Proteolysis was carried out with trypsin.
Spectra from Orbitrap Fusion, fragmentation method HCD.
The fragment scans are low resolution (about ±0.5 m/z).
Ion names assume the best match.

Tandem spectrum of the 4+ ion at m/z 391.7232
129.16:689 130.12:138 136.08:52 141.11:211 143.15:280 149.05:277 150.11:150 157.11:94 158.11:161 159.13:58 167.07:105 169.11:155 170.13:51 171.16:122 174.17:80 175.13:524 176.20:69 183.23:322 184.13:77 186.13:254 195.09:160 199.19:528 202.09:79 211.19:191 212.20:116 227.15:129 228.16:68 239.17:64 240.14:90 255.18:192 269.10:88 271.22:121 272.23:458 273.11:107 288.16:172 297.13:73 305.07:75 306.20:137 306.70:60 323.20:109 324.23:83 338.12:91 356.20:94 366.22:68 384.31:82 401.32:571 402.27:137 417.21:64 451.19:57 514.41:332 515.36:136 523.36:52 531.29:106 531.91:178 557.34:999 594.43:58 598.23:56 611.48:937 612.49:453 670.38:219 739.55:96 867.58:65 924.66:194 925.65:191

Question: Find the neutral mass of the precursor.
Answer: The value is 1562.864 Da, the product of (m/z − 1.00728) and 4.

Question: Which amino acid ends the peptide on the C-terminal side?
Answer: R, arginine.

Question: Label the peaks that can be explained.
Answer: {"143.15": "a2", "157.11": "y1-18", "158.11": "y1-17", "171.16": "b2", "175.13": "y1", "271.22": "y2-17", "288.16": "y2", "384.31": "y3-17", "401.32": "y3", "402.27": "y3+i", "514.41": "y4", "515.36": "y4+i", "531.29": "y9^2", "594.43": "y5-17", "611.48": "y5", "612.49": "y5+i", "739.55": "y6", "867.58": "y7", "924.66": "y8"}

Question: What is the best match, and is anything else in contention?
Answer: VANSMHGQKPILLR
Certainty: almost certain